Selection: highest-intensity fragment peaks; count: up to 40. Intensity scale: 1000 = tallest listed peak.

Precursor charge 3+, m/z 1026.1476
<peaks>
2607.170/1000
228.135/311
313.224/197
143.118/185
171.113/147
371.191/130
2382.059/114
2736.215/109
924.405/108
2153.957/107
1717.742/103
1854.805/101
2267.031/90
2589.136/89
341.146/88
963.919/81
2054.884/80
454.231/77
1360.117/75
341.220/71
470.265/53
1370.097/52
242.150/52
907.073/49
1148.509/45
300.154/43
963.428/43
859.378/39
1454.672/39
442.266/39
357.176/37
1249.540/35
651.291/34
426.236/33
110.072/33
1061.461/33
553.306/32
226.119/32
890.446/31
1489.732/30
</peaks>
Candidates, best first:
* VAGLEPQDLVEAHGTFYTSHC(pam)VNTSC(pam)R [firm]
Modifications: propionamide on C21 and propionamide on C26
Molecular formula: C131H202N38O44S2
Calculated monoisotopic mass: 3075.4179 Da
Precursor error: +1.0 ppm
Explained intensity: 91%
Backbone bonds with an ion: 16 of 26
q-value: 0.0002
Species: Mus musculus
Order not fixed by the main ion series: V1-A2, P6-Q7, G14-Y17, C21-V22, N23-R27
Fragment assignments: 110.072 imm(H) | 143.118 a2+ | 171.113 b2+ | 226.119 internal PQ | 228.135 b3+ | 242.150 internal AGL | 300.154 internal GLE | 313.224 a4+ | 341.146 internal PQD | 341.220 b4+ | 357.176 internal QDL | 371.191 internal AGLE | 442.266 a5+ | 454.231 internal PQDL | 470.265 b5+ | 651.291 y5+ | 859.378 y14++ | 924.405 y7+ | 963.428 y16++ | 1061.461 y8+ | 1148.509 y9+ | 1249.540 y10+ | 1360.117 y23-NH3++ | 1717.742 y14+ | 1854.805 y15+ | 2054.884 y17+ | 2153.957 y18+ | 2267.031 y19+ | 2382.059 y20+ | 2589.136 y22-H2O+ | 2607.170 y22+ | 2736.215 y23+

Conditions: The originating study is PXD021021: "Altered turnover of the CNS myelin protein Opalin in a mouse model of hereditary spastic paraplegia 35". The sample was prepared from Mus musculus. Recorded for this sample: material: brain myelin; mixed conditions: wild type and FA2H knockout at 6, 13 and 17 months. Protein cleavage by trypsin. Spectra were acquired on LTQ Orbitrap Velos. Peaks come from MaxQuant's processed lists, in which most multiply charged fragments are given as 1+.